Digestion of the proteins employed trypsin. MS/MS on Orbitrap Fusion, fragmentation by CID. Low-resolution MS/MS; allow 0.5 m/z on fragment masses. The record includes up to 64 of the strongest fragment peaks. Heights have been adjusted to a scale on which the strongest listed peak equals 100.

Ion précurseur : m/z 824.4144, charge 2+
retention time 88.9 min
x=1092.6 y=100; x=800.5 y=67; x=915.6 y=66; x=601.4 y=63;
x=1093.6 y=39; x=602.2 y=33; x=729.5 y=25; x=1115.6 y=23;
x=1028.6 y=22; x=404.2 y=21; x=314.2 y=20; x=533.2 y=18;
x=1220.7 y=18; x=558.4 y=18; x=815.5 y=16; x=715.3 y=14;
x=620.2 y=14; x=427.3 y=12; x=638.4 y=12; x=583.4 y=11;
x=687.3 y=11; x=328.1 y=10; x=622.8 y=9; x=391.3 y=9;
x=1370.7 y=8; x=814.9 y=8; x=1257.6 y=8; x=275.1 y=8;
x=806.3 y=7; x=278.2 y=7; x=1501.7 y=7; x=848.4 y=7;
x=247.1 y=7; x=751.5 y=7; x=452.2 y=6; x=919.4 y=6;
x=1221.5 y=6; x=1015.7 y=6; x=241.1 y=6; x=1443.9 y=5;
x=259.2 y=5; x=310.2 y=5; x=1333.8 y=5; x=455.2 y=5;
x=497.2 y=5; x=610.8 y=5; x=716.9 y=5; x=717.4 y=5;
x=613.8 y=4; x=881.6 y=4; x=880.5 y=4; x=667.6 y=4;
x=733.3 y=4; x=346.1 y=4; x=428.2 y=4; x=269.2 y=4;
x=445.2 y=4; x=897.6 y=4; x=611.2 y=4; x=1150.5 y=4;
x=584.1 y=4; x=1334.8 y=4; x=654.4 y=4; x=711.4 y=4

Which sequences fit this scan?
[-17.0265]-QYEESLDAKPLLMK
Estimated confidence: 99%

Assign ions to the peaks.
278.2 [y2], 391.3 [y3], 601.4 [y5], 729.5 [y6], 800.5 [y7], 915.6 [y8], 1028.6 [y9], 1115.6 [y10], 558.4 [y10(2+)], 622.8 [y11(2+)], 687.3 [y12(2+)], 275.1 [b2], 404.2 [b3], 533.2 [b4], 620.2 [b5], 733.3 [b6], 848.4 [b7], 919.4 [b8], 1257.6 [b11], 1370.7 [b12], 1501.7 [b13], 583.4 [y5-H2O], 897.6 [y8-H2O], 613.8 [y11-H2O(2+)], 715.3 [b6-H2O], 247.1 [a2], 815.5 [precursor-H2O(2+)]

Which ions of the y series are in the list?
y2, y3, y5, y6, y7, y8, y9, y10, y11 and y12.

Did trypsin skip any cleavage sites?
No, none.